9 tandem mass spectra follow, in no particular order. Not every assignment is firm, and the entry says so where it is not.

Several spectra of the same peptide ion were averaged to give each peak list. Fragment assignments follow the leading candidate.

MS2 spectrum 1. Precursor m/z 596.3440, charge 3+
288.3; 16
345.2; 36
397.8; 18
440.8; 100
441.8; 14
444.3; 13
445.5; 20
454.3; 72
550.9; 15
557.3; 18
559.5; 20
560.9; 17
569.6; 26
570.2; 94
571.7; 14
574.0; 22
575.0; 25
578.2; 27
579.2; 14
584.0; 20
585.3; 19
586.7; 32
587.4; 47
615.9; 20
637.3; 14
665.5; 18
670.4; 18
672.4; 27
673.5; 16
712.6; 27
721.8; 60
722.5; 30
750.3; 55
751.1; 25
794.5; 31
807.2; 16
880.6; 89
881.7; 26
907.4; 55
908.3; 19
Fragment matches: {"288.3": "y2 +IR", "345.2": "y3 +G", "444.3": "y4 +V", "557.3": "y5 +I", "670.4": "y6 +I", "880.6": "y8 +PI", "440.8": "y8(2+)", "794.5": "b7", "397.8": "b7(2+)", "907.4": "b8 +I", "454.3": "b8(2+)", "559.5": "b10(2+) +PI", "615.9": "b11(2+) +I", "672.4": "b12(2+) +I", "721.8": "b13(2+) +V", "750.3": "b14(2+) +G", "807.2": "b15(2+) +I", "881.7": "y8 iso1", "908.3": "b8 iso1"}
Leading candidate: NHEGQEVIPIIIVGIR
Confidence: high

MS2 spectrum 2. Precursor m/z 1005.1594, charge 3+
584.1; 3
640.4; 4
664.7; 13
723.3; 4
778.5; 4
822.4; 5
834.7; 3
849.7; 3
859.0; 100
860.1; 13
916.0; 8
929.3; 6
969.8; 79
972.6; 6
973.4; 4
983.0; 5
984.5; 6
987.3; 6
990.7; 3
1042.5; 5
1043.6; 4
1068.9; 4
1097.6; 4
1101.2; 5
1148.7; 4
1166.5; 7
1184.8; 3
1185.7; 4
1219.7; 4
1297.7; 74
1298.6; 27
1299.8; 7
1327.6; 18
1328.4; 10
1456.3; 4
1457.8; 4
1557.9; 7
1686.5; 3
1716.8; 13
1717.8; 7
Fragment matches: {"1042.5": "y9", "1327.6": "y12 +PTS", "664.7": "y12(2+)", "1716.8": "y15 +PYE", "859.0": "y15(2+)", "984.5": "b9", "1297.7": "b12 +SLI", "1557.9": "b14 +PY", "1166.5": "b11-18", "1043.6": "y9 iso1", "1298.6": "b12 iso1", "1328.4": "y12 iso1", "1717.8": "y15 iso1"}
Leading candidate: STDHDVESLSLIPYEPTSPNEVIDSIR
Confidence: low

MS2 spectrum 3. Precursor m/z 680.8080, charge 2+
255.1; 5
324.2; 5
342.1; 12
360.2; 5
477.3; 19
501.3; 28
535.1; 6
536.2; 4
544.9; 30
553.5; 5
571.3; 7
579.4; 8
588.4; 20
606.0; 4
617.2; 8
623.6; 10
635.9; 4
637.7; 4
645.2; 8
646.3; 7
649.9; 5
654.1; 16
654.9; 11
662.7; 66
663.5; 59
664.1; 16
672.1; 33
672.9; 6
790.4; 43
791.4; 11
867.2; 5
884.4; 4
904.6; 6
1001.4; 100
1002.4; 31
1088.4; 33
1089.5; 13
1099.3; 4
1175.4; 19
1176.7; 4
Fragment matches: {"477.3": "y4", "790.4": "y7 +PSE", "1001.4": "y9 +PN", "501.3": "y9(2+)", "1088.4": "y10 +S", "544.9": "y10(2+)", "1175.4": "y11 +S", "623.6": "y12(2+) +A", "360.2": "b4", "571.3": "b6 +PN", "884.4": "b9 +PSE", "1099.3": "b11 +TN", "579.4": "y11-18(2+)", "255.1": "b3-18", "342.1": "b4-18", "867.2": "b9-17", "588.4": "y11(2+) or y5-18", "672.1": "precursor-18(2+)", "791.4": "y7 iso1", "1002.4": "y9 iso1", "1089.5": "y10 iso1"}
Leading candidate: NASSPNPSETNSR
Confidence: high

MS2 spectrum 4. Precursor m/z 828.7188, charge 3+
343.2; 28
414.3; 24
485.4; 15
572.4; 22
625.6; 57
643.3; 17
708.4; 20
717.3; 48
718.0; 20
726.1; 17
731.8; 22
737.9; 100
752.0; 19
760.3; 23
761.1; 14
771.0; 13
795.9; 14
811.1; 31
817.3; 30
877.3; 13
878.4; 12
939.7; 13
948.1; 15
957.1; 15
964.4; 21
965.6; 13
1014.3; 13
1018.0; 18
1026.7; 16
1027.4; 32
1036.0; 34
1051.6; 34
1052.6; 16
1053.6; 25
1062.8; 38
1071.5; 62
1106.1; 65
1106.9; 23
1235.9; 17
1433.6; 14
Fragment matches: {"343.2": "y3 +PAR", "414.3": "y4 +A", "485.4": "y5 +A", "572.4": "y6 +S", "643.3": "y7 +A", "877.3": "y9 +SM(ox)", "625.6": "y13(2+)", "1014.3": "y21(2+)", "1106.1": "y23(2+) +PS", "737.9": "y23(3+)", "771.0": "y24(3+) +V", "957.1": "b20(2+)", "1036.0": "b22(2+) +SA", "1071.5": "b23(2+) +A", "948.1": "b20-18(2+)", "708.4": "b15-18(2+) or y15-18(2+)", "717.3": "y15(2+) or b15(2+)", "752.0": "b16-18(2+) or y16-18(2+)", "964.4": "y10 or b10", "1051.6": "y11 or b11", "1433.6": "y15 or b15"}
Leading candidate: SSVPSPHSNASPSPTSSSM(ox)ASAAPAR
Confidence: high

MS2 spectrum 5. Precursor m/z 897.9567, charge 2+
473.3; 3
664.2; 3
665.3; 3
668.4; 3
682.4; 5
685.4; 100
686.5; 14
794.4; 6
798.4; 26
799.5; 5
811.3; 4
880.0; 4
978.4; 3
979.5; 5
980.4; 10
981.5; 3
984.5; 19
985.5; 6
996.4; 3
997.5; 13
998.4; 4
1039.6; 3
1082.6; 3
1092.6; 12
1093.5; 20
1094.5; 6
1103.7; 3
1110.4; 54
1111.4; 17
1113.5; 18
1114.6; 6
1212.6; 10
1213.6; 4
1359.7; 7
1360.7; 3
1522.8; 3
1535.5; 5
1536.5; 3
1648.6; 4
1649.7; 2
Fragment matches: {"473.3": "y4", "685.4": "y6 +PD", "798.4": "y7 +I", "984.5": "y8 +W", "1113.5": "y9 +E", "1212.6": "y10 +V", "1359.7": "y11 +F", "1522.8": "y12 +Y", "682.4": "b6", "811.3": "b7 +E", "997.5": "b8 +W", "1110.4": "b9 +I", "1535.5": "b13", "1648.6": "b14 +L", "668.4": "y6-17", "664.2": "b6-18", "794.4": "b7-17", "979.5": "b8-18", "980.4": "b8-17", "1092.6": "b9-18", "1093.5": "b9-17", "1082.6": "a9", "686.5": "y6 iso1", "799.5": "y7 iso1", "981.5": "b8-17 iso1", "985.5": "y8 iso1", "998.4": "b8 iso1", "1094.5": "b9-17 iso1", "1111.4": "b9 iso1", "1114.6": "y9 iso1", "1213.6": "y10 iso1", "1360.7": "y11 iso1", "1536.5": "b13 iso1", "1649.7": "b14 iso1"}
Leading candidate: NSAYFVEWIPDNVLK
Confidence: high

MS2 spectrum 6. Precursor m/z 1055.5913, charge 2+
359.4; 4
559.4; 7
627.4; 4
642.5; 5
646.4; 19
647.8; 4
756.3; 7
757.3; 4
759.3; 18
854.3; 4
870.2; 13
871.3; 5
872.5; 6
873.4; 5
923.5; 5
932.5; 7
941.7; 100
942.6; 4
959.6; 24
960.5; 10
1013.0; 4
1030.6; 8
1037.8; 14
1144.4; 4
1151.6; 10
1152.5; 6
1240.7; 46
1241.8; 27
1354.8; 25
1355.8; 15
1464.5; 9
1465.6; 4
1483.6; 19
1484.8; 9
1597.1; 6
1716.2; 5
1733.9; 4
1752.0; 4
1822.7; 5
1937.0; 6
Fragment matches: {"359.4": "y3 +ALR", "559.4": "y5 +SI", "646.4": "y6 +S", "759.3": "y7 +L", "872.5": "y8 +I", "959.6": "y9 +S", "1030.6": "y10 +A", "1240.7": "y12 +PL", "1354.8": "y13 +N", "941.7": "y18(2+)", "627.4": "b6", "756.3": "b7 +E", "870.2": "b8 +N", "1151.6": "b11 +PLA", "1752.0": "b17", "932.5": "y18-18(2+)", "1733.9": "b17-18", "757.3": "b7 iso1", "871.3": "b8 iso1", "960.5": "y9 iso1", "1152.5": "b11 iso1", "1241.8": "y12 iso1", "1355.8": "y13 iso1"}
Leading candidate: LDPSTLENPLASILSSIALR
Confidence: high

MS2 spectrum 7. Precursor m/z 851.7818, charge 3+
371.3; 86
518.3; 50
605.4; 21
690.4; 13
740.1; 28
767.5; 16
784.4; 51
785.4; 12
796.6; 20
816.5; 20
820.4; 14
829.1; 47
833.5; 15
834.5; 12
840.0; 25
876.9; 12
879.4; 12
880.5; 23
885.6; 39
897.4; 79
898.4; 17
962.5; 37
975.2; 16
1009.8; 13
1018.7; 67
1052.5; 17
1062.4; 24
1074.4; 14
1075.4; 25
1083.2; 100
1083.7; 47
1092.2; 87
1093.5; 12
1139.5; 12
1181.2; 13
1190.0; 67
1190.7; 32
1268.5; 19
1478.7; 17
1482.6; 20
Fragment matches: {"371.3": "y3 +PVR", "518.3": "y4 +F", "605.4": "y5 +S", "962.5": "y8 +NDQ", "1075.4": "y9 +L", "829.1": "y16(2+)", "885.6": "y17(2+) +L", "784.4": "b7", "897.4": "b8 +L", "690.4": "b14(2+)", "1478.7": "b15 +V", "740.1": "b15(2+)", "796.6": "b16(2+) +L", "975.2": "b19(2+) +NDQ", "1018.7": "b20(2+) +S", "1092.2": "b21(2+) +F", "1190.0": "b23(2+) +PV", "767.5": "b7-17", "879.4": "b8-18", "880.5": "b8-17", "1009.8": "b20-18(2+)", "1083.2": "b21-18(2+)", "1181.2": "b23-18(2+)", "820.4": "y16-17(2+) or y16-18(2+)", "876.9": "y17-17(2+) or y17-18(2+)", "785.4": "b7 iso1", "898.4": "b8 iso1"}
Leading candidate: LITDQNVLPGGEAAVLNDQSFPVR
Confidence: fairly high

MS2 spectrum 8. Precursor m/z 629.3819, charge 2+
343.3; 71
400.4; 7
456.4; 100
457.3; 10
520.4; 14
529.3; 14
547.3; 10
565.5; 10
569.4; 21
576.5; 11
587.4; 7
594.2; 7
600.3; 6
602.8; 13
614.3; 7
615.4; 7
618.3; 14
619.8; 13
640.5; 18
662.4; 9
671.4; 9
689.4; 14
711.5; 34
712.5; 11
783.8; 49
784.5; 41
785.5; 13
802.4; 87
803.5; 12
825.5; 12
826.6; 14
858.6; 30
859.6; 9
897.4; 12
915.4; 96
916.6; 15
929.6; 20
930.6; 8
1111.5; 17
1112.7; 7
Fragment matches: {"343.3": "y3 +PVK", "456.4": "y4 +L", "569.4": "y5 +L", "640.5": "y6 +A", "711.5": "y7 +A", "858.6": "y8 +F", "929.6": "y9 +A", "400.4": "b4", "547.3": "b5 +F", "618.3": "b6 +A", "689.4": "b7 +A", "802.4": "b8 +L", "915.4": "b9 +L", "529.3": "b5-18", "600.3": "b6-18", "671.4": "b7-18", "784.5": "b8-18", "457.3": "y4 iso1", "712.5": "y7 iso1", "785.5": "b8-18 iso1", "803.5": "b8 iso1", "859.6": "y8 iso1", "916.6": "b9 iso1", "930.6": "y9 iso1"}
Leading candidate: ISQAFAALLPVK
Confidence: high

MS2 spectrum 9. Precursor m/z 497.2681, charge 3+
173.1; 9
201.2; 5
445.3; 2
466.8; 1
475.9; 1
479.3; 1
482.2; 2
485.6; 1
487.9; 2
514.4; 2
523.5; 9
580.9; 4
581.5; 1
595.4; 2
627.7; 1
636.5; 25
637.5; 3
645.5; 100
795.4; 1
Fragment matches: {"482.2": "y4", "523.5": "y9(2+)", "580.9": "y10(2+) +D", "645.5": "y11(2+) +E", "201.2": "b2 +SI", "636.5": "y11-18(2+)", "173.1": "a2"}
Leading candidate: SIEDIHSLLTFSK
Confidence: high

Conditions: Derived from Schizosaccharomyces pombe. Fragmentation was done with CID. MS2 resolution: low (0.5 m/z tolerance).